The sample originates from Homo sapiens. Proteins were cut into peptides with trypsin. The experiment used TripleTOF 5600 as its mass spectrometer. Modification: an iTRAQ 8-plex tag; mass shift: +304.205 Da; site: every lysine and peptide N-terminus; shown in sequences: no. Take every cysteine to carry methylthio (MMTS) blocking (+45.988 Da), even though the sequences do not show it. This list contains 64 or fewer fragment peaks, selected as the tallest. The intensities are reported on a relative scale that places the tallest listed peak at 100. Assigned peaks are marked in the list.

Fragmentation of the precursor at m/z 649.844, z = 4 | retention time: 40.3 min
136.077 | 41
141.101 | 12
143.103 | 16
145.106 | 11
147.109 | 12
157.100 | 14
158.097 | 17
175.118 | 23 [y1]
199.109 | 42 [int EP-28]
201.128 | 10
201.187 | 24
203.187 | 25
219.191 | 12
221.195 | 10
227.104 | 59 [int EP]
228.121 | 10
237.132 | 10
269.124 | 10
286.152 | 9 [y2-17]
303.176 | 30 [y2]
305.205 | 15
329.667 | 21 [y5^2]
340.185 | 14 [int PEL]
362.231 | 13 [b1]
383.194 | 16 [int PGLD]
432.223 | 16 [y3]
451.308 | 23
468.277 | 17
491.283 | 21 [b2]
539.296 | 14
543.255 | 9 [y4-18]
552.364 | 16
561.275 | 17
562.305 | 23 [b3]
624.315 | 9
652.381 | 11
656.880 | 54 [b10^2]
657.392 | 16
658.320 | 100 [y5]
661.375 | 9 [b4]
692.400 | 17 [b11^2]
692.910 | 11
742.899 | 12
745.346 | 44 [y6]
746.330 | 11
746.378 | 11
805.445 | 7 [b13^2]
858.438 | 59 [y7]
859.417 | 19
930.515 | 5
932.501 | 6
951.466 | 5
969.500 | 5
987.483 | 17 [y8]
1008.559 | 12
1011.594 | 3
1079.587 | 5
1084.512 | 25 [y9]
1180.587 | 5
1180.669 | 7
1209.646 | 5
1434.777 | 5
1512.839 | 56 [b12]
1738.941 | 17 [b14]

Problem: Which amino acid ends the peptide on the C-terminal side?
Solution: Arginine [R].

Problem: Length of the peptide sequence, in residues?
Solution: Number of residues: 21.

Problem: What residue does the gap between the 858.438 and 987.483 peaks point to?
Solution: The separation is 129.045, consistent with glutamate (E) at residue mass 129.043.

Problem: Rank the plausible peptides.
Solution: GEAVLRPGLDAEPELSPEEQR - almost certain, 99%

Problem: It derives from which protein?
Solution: Protein cholesin (CHLSN, Q9BRJ6), residues 44 to 64.

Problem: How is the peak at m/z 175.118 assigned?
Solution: The peak at m/z 175.118 is assigned to y1, which represents the last residue (R), charge 1+.